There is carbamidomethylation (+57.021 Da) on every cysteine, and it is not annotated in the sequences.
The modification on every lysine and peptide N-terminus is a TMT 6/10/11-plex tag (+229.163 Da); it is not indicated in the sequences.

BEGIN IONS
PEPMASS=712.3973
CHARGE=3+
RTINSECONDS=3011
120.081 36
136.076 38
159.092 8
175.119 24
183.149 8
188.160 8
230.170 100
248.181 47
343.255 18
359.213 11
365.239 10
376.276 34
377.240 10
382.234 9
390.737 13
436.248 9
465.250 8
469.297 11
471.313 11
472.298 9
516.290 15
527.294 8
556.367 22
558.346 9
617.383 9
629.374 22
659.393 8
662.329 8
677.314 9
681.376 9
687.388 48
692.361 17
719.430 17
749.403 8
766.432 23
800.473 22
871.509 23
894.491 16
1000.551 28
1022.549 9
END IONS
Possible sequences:
#1 LQSEIAELQQHLNQVR: 0.99
Precursor error: +0.1 ppm | Bond coverage: 13 of 15 | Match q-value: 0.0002 | Neutral mass: 2134.170 Da | Stretches of unproven order: N13-V15
Fragment ions:
y1+: 175.119
y4+: 516.290
y5+: 629.374
y6+: 766.432
y7+: 894.491
y8+: 1022.549
b1+: 343.255
b2+: 471.313
b3+: 558.346
b4+: 687.388
b5+: 800.473
b6+: 871.509
b7+: 1000.551
y6-NH3+: 749.403
a4+: 659.393
whole tag: 230.170

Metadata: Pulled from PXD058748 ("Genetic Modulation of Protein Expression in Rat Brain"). Sample origin: Rattus norvegicus. Sample conditions: material: whole brain. Enzymatic digestion was performed using trypsin. For these measurements the instrument was Orbitrap Fusion and fragmentation was done by HCD.